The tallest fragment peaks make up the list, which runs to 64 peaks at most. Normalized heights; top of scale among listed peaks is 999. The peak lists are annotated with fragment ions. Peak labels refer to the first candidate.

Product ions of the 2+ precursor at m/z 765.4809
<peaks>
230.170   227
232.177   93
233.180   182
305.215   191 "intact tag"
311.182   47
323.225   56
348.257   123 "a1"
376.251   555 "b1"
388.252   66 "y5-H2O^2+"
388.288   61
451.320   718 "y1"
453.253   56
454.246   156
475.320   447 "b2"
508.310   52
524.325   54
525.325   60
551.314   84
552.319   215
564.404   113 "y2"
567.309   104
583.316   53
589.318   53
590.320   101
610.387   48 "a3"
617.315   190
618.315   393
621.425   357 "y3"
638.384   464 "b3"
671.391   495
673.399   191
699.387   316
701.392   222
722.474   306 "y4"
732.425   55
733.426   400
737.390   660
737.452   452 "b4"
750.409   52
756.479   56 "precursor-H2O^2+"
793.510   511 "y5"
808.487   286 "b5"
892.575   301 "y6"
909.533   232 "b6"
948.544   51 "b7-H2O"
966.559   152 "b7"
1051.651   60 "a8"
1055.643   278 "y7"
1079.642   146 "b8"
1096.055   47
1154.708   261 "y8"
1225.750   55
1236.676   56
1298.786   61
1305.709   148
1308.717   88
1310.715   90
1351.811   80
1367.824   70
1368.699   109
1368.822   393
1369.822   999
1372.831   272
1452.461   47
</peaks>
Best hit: (+304.21)-AVYVATGLK(+304.21) (0.99)
PTMs: a TMTpro tag on the N-terminus and a TMTpro tag on K9 | Chemical formula: C59[13C]14H122N12[15N]4O18 | Precursor error: -0.1 ppm | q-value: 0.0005 | Protein: Calcium uptake protein 3, mitochondrial (Micu3, Q9CTY5) | Location: 454-462 | Protein's organism: Mus musculus

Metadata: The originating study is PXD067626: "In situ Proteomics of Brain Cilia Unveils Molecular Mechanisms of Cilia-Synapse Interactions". Derived from Mus musculus. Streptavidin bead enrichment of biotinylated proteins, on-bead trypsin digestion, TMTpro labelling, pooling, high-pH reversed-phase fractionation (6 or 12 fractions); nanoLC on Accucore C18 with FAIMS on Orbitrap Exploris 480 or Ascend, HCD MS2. Experimental condition: extract: streptavidin-enriched biotinylated proteins; fraction: fraction 9. Peptides were generated by digestion with trypsin. The spectra were recorded with HCD fragmentation.